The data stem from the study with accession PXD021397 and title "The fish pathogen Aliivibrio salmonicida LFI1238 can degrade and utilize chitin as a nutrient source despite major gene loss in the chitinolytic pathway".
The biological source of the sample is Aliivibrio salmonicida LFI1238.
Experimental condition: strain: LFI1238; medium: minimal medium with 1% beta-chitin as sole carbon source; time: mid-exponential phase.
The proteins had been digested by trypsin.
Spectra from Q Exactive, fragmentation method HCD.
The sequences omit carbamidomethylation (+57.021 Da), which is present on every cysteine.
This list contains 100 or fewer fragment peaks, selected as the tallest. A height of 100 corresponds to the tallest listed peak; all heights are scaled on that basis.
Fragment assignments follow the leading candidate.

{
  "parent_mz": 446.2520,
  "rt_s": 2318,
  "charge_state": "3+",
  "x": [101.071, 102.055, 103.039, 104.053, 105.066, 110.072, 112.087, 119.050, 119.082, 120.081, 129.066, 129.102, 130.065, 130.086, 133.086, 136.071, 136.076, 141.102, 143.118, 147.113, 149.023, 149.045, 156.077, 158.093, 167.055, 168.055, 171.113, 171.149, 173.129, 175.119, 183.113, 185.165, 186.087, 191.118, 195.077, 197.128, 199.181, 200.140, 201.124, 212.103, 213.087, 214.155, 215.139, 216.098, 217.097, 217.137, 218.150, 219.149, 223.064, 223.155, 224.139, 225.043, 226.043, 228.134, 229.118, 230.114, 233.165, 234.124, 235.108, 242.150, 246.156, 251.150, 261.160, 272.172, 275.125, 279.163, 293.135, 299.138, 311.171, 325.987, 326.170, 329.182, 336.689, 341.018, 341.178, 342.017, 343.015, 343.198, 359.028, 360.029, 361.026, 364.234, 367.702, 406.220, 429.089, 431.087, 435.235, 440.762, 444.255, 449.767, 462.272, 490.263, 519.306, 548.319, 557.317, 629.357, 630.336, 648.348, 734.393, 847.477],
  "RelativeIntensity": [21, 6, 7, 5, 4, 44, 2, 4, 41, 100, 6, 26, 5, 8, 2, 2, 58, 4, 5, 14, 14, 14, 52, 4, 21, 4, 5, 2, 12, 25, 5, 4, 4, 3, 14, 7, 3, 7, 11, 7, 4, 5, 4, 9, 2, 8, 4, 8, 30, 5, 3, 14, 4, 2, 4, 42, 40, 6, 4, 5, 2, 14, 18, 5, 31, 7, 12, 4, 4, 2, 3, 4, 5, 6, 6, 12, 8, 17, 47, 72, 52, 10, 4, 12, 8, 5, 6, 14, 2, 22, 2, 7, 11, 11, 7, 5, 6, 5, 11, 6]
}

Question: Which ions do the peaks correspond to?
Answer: Q immonium 101.071, H immonium 110.072, F immonium 120.081, y1 156.077, b2-H2O 212.103, b2-NH3 213.087, b2 230.114, y2-H2O 275.125, y2 293.135, int LSQ-H2O 311.171, b3-NH3 326.170, int LSQ 329.182, b3 343.198, int ILH 364.234, y6^2 367.702, y3 406.220, a4 462.272, b4 490.263, y4 519.306, y5-NH3 630.336, y6 734.393, y7 847.477

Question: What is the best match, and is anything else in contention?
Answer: TQLFLSQILHH
Reliability: 99%

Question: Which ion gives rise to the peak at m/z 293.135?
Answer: m/z 293.135 is identified as y2, representing the last 2 residues (HH), charge 1+.

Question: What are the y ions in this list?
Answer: y1, y2, y3, y4, y6 and y7.

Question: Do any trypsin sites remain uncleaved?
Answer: No, none.

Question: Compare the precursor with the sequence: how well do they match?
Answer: The m/z should be 446.2506 in theory, so the error is +3.2 ppm.